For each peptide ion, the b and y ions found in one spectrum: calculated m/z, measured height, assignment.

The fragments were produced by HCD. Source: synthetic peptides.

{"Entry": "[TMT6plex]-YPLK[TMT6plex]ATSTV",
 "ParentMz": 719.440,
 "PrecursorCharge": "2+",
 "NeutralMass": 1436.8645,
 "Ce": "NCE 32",
 "mz_values": [1045.646,948.593,835.509,660.900,610.376,603.370,566.860,523.326,516.336,490.286,480.818,393.234,219.134],
 "intensity_values": [579,20,60,280,260,50,280,120,190,20,190,999,20],
 "assignment": ["y8","y7","y6","b8++","b7++","b3","b6++","y8++","b5++","b2","b4++","b1","y2"]}

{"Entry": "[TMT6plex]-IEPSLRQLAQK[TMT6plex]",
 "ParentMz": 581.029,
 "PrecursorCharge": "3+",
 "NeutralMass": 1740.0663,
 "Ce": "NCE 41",
 "mz_values": [816.514,769.466,699.917,688.456,683.406,656.382,635.396,586.869,575.371,569.350,543.353,527.316,504.334,472.297,463.287,376.276,343.254],
 "intensity_values": [120,170,170,200,80,310,789,50,639,50,40,100,350,809,240,999,430],
 "assignment": ["y5","b5","y10++","y4","b10++","b4","y9++","y8++","y3","b3","y7++","b7++","y2","b2","b6++","y1","b1"]}

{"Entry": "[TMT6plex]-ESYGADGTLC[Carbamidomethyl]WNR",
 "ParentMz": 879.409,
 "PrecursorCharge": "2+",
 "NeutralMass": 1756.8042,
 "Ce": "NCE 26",
 "mz_values": [1583.700,1399.606,1312.574,1283.578,1149.511,1123.547,1021.452,1010.463,906.425,852.394,748.356,737.367,666.330,635.272,609.308,475.241,446.245,359.213,175.119],
 "intensity_values": [60,240,110,90,140,100,70,60,999,959,40,60,40,50,90,30,60,120,70],
 "assignment": ["b12","y12","y11","b10","y10","b9","y8","b8","y7","b6","y5","b5","b4","y4","b3","y3","b2","b1","y1"]}

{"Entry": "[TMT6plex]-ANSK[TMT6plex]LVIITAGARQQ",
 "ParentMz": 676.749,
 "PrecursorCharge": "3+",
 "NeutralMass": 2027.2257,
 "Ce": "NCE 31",
 "mz_values": [1169.700,1056.616,957.548,877.556,864.520,844.464,807.499,799.506,763.983,735.476,731.379,699.958,649.434,630.332,592.892,559.295,536.350,502.273,486.816,430.274,415.250,301.207,275.135,147.076],
 "intensity_values": [40,110,310,40,120,320,50,70,170,130,390,380,599,170,979,170,999,40,390,180,50,90,30,100],
 "assignment": ["y11","y10","y9","b13++","y14++","y8","y13++","b12++","y12++","b10++","y7","b9++","b8++","y6","b7++","y5","b6++","y4","b5++","b4++","b2","b1","y2","y1"]}

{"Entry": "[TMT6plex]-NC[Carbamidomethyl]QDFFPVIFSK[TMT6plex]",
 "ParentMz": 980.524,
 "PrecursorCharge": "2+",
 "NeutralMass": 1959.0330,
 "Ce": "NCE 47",
 "mz_values": [1138.519,1041.466,919.581,894.398,822.529,747.329,723.460,632.302,610.376,504.244,463.308,376.276,344.213],
 "intensity_values": [20,80,40,200,10,999,70,130,170,230,200,180,390],
 "assignment": ["b7","b6","y6","b5","y5","b4","y4","b3","y3","b2","y2","y1","b1"]}

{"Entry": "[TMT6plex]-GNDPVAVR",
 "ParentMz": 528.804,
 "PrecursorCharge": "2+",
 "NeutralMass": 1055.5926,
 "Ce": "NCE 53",
 "mz_values": [783.420,712.383,613.314,541.346,516.262,401.235,345.224,287.192,274.187,175.119],
 "intensity_values": [20,70,140,549,999,220,60,100,50,699],
 "assignment": ["b6","b5","b4","y5","b3","b2","y3","b1","y2","y1"]}

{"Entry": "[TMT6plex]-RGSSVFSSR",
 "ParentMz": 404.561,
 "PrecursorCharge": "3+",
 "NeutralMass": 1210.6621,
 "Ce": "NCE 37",
 "mz_values": [863.494,826.405,769.384,716.425,682.352,617.357,595.320,496.251,475.766,432.250,358.716,349.183,309.182,265.666,262.151,193.639,175.119],
 "intensity_values": [40,170,50,160,80,120,170,999,140,230,240,490,230,50,100,60,759],
 "assignment": ["b6","y8","y7","b5","y6","b4","y5","y4","b7++","b6++","b5++","y3","b4++","b3++","y2","b1++","y1"]}

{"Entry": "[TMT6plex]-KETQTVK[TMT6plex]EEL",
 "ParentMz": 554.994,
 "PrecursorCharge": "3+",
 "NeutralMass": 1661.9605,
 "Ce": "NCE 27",
 "mz_values": [947.561,846.513,817.462,766.440,747.445,716.414,701.919,637.398,588.355,487.308,474.284,458.769,423.760,409.234,390.187,358.711,294.681,261.145,132.102],
 "intensity_values": [470,340,180,180,889,250,569,939,410,999,100,100,40,410,90,120,90,70,160],
 "assignment": ["y6","y5","b5","b9++","y4","b4","b8++","b7++","b3","b2","y6++","b6++","y5++","b5++","y3","b4++","b3++","y2","y1"]}

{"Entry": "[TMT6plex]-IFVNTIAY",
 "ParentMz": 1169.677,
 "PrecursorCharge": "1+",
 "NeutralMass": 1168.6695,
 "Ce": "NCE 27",
 "mz_values": [988.603,917.566,804.482,703.434,589.391,490.323,343.254],
 "intensity_values": [879,999,679,320,390,280,180],
 "assignment": ["b7","b6","b5","b4","b3","b2","b1"]}

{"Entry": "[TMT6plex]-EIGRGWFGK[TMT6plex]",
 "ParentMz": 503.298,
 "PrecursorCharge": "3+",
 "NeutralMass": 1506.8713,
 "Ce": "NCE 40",
 "mz_values": [1132.610,928.520,823.466,766.445,742.441,685.419,580.366,575.340,566.809,538.298,529.318,518.798,490.287,472.297,464.764,433.297,376.276,371.724,359.213,343.213,290.686],
 "intensity_values": [30,10,220,100,20,10,689,250,40,30,190,40,20,210,30,999,200,50,420,170,20],
 "assignment": ["b8","b6","y5","y4","b5","b4","y3","y8++","b8++","b7++","b3","y7++","y6++","b2","b6++","y2","y1","b5++","b1","b4++","y3++"]}

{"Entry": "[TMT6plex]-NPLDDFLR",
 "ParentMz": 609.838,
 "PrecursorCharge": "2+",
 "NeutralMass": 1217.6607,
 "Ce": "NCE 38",
 "mz_values": [1044.556,931.472,875.462,784.404,778.409,669.377,665.325,554.350,550.298,441.266,438.235,435.271,344.213,288.203,175.119],
 "intensity_values": [50,130,240,420,20,260,40,70,430,50,20,809,999,50,799],
 "assignment": ["b7","b6","y7","b5","y6","b4","y5","b3","y4","b2","y7++","y3","b1","y2","y1"]}

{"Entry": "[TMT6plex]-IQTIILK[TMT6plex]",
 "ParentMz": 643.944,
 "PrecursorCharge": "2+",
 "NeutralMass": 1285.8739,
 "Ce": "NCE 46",
 "mz_values": [944.634,911.613,816.576,798.529,715.528,685.445,602.444,572.361,489.360,471.313,376.276,343.254],
 "intensity_values": [40,50,110,240,110,579,400,999,659,909,799,909],
 "assignment": ["y6","b6","y5","b5","y4","b4","y3","b3","y2","b2","y1","b1"]}